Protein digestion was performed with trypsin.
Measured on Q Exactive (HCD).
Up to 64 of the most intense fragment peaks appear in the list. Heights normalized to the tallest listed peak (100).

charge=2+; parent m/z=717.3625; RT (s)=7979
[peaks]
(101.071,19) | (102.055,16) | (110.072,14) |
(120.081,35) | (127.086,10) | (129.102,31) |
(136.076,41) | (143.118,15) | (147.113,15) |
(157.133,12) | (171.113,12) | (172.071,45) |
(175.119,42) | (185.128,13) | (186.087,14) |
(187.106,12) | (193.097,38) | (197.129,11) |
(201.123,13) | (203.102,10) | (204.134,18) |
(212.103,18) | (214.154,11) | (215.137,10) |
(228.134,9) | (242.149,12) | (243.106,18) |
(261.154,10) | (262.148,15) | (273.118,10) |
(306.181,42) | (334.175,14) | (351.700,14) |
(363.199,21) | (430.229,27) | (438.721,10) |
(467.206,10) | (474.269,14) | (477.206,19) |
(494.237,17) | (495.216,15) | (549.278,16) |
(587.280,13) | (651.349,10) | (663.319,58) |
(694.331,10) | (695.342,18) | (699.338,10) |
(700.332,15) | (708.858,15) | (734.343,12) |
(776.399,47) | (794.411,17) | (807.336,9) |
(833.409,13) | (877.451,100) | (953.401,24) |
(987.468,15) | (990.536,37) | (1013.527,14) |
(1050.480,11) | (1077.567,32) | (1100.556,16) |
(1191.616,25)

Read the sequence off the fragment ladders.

The neutral mass of the precursor (m/z 717.3625, 2+) is 1432.710 Da.

The y series goes from the C-terminus, and its starting value is water plus a proton (19.018):
y1 175.119: +156.101 = R
y2 262.148: +87.029 = S
y3 363.199: +101.051 = T
y4 549.278: +186.079 = W
y5 663.319: +114.041 = N
y6 776.399: +113.080 = L/I
y7 877.451: +101.052 = T
y8 990.536: +113.085 = L/I
y9 1077.567: +87.031 = S
y10 1191.616: +114.049 = N
Intact peptide (MH+) less the final y ion: 242.10 = a gap that may be N + Q (this step gives no order)

In the b series, reading runs from the N-terminus and begins at a proton (1.007):
b2 172.071: +171.064 = a gap that may be G + N (this step gives no order)
b3 243.106: +71.035 = A

What the steps support is [gap 171.064]ANSLTLNWTSR; they leave the rest open. Mass does not tell L from I, so L stands for either.

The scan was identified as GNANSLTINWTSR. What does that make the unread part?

171.064: GN, 171.064 by calculation
Whole peptide: calculated 1432.706 Da, measured 1432.710.

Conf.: secure, 99%
Interpreted peaks:
175.119	y1
262.148	y2
363.199	y3
549.278	y4
663.319	y5
776.399	y6
877.451	y7
990.536	y8
1077.567	y9
1191.616	y10
172.071	b2
243.106	b3
273.118	int(ANS)